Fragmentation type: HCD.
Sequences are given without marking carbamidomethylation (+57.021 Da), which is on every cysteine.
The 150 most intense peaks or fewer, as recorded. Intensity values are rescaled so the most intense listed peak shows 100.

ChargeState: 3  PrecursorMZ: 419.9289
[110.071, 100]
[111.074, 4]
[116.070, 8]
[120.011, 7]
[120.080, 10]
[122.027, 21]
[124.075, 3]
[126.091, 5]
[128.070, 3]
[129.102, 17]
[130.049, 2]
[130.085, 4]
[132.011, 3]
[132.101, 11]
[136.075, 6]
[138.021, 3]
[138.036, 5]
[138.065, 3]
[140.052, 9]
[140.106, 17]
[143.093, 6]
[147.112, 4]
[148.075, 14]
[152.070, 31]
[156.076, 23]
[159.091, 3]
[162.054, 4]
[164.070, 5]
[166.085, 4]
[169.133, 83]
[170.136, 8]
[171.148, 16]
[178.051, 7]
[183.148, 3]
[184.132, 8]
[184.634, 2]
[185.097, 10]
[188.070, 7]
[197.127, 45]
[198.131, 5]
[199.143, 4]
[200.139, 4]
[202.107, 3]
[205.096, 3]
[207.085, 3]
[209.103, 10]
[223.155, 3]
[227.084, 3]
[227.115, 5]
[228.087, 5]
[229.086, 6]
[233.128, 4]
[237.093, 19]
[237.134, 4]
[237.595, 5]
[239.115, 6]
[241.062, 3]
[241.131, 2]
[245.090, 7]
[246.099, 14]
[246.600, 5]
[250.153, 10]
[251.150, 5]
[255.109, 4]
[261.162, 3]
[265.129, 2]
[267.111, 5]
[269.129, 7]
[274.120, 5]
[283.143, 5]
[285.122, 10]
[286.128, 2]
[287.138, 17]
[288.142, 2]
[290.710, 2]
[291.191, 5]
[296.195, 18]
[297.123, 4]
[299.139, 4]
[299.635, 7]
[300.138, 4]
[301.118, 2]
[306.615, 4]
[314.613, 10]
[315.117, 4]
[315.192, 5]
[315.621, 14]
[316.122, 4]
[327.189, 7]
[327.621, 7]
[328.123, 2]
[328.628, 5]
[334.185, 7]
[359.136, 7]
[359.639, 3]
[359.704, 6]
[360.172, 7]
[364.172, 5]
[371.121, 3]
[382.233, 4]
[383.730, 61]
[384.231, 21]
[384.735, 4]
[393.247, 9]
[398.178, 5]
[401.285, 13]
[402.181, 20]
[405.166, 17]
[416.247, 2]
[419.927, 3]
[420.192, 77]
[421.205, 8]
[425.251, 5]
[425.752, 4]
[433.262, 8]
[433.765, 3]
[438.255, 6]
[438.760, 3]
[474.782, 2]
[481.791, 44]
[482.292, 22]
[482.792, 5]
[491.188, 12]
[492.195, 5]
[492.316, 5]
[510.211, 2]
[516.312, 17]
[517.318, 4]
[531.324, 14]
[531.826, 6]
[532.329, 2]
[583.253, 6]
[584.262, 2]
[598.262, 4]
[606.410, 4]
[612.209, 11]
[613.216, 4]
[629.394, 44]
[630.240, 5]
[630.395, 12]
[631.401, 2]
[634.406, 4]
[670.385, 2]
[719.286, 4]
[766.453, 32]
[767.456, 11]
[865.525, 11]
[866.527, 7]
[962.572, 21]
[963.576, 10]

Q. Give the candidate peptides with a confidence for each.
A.
  PVVPVHLDRII | 99%

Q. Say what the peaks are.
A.
  132.10 y1
  401.29 y3
  516.31 y4
  629.39 y5
  766.45 y6
  383.73 y6++
  865.53 y7
  433.26 y7++
  962.57 y8
  481.79 y8++
  531.32 y9++
  197.13 b2
  296.20 b3
  393.25 b4
  492.32 b5
  315.19 b6++
  169.13 a2
  419.93 precursor+++
  171.15 int. VV-CO
  199.14 int. VV
  223.16 int. HL-CO
  237.13 int. VH
  251.15 int. HL
  334.19 int. PVH
  110.07 imm. H
  111.07 imm. H M+1
  170.14 a2 M+1
  198.13 b2 M+1
  384.23 y6++ M+1
  384.74 y6++ M+2
  433.77 y7++ M+1
  482.29 y8++ M+1
  482.79 y8++ M+2
  517.32 y4 M+1
  531.83 y9++ M+1
  532.33 y9++ M+2
  630.40 y5 M+1
  631.40 y5 M+2
  767.46 y6 M+1
  866.53 y7 M+1
  963.58 y8 M+1